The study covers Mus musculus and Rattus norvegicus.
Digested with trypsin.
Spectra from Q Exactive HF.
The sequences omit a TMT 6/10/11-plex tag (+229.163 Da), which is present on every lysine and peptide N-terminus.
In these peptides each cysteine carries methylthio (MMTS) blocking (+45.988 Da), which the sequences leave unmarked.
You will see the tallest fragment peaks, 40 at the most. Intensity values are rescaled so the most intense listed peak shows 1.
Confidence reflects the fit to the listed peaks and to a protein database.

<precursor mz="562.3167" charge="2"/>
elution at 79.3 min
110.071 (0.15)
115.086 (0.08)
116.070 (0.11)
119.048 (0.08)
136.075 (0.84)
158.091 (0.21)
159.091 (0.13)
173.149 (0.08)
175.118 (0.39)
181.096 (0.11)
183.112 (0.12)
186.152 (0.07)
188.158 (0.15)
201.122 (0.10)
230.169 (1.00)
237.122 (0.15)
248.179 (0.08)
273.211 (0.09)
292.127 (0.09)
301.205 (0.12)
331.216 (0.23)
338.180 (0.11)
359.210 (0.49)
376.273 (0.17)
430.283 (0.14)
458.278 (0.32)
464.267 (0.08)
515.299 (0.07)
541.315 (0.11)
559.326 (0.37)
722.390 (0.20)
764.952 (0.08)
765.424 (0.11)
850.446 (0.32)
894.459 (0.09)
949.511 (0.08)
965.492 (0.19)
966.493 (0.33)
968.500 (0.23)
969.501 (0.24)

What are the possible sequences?
EVTYQVR [99%]

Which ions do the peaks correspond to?
tag ion at 230.169, imm. Y at 136.075, b1 at 359.210, y1 at 175.118, b3 at 559.326, b2 at 458.278, b5 at 850.446, a1 at 331.216, y1-17 at 158.091, b4 at 722.390, a2 at 430.283, int(VT-18) at 183.112, b3-18 at 541.315, y6 at 765.424, int(VT) at 201.122, int(YQ) at 292.127, b6 at 949.511

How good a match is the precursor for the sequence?
-4.2 ppm, based on a calculated m/z of 562.3191.

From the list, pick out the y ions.
y1 and y6.

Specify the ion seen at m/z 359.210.
At m/z 359.210: b1, corresponding to the first residue (E), charge 1+.

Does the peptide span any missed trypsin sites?
No missed sites.